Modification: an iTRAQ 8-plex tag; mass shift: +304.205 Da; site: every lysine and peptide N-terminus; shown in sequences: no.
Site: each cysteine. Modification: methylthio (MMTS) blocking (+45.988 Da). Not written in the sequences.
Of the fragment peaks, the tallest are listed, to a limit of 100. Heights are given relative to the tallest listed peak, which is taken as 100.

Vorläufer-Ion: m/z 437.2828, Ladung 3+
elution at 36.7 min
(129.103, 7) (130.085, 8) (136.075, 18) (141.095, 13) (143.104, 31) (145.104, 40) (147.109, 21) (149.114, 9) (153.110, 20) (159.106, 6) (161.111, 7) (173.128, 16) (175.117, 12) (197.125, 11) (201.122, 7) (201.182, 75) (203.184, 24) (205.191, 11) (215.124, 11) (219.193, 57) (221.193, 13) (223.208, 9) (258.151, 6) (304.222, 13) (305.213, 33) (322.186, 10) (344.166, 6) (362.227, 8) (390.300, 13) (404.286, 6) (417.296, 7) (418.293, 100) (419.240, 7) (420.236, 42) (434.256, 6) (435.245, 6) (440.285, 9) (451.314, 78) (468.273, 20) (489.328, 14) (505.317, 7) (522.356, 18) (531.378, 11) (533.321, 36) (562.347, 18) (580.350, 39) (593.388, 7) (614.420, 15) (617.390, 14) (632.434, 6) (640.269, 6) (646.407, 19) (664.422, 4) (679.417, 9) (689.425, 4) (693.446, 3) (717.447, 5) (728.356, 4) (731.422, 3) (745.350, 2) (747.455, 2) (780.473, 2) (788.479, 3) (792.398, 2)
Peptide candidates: {"DIIAAAK": "leaning", "DLLAAAK": "doubtful"}
Peak labels, assuming the first:
mz,ion
451.31,y1
522.36,y2
593.39,y3
664.42,y4
420.24,b1
533.32,b2
646.41,b3
717.45,b4
788.48,b5
505.32,a2
305.21,cleaved tag

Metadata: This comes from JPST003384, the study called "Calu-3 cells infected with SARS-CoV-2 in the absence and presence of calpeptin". Organism of origin: Homo sapiens. Sample details: strain: Calu-3; material: cells. Enzymatic digestion was performed using trypsin. Spectra were acquired on TripleTOF 5600.